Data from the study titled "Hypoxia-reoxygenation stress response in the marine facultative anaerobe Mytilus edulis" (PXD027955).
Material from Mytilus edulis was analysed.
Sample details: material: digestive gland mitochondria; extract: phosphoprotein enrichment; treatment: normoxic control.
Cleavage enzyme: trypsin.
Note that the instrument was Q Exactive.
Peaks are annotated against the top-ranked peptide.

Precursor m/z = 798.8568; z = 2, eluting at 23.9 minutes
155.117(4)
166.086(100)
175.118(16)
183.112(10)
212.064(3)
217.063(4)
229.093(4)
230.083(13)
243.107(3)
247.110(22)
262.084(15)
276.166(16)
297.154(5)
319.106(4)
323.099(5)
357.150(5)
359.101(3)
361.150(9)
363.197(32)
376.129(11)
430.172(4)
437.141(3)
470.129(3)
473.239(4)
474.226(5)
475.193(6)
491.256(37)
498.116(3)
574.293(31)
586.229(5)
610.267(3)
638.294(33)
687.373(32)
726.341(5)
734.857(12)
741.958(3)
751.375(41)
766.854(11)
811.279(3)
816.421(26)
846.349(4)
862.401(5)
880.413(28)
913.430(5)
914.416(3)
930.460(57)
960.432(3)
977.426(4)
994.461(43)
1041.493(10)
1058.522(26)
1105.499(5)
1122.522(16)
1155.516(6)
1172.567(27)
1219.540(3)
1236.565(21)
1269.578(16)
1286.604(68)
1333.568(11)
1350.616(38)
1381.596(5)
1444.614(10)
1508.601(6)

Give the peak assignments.
175.118 (y1), 183.112 (b2-64), 229.093 (internal NN), 243.107 (internal NQ), 247.110 (b2), 262.084 (internal M[Oxidation]N), 276.166 (y2), 297.154 (b3-64), 357.150 (internal NNQ), 361.150 (b3), 363.197 (y3), 376.129 (internal M[Oxidation]NN), 473.239 (y4-18), 474.226 (y4-17), 475.193 (b4), 491.256 (y4), 574.293 (y5-64), 586.229 (b5-17), 610.267 (y10-17^2), 638.294 (y5), 687.373 (y6-64), 751.375 (y6), 766.854 (prec-64^2), 816.421 (y7-64), 846.349 (b7), 862.401 (y7-18), 880.413 (y7), 930.460 (y8-64), 977.426 (y8-17), 994.461 (y8), 1058.522 (y9-64), 1105.499 (y9-17), 1122.522 (y9), 1172.567 (y10-64), 1219.540 (y10-17), 1236.565 (y10), 1286.604 (y11-64), 1333.568 (y11-17), 1350.616 (y11)

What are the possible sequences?
VM[Oxidation]NNQNELM[Oxidation]QSTR
Certainty: near certain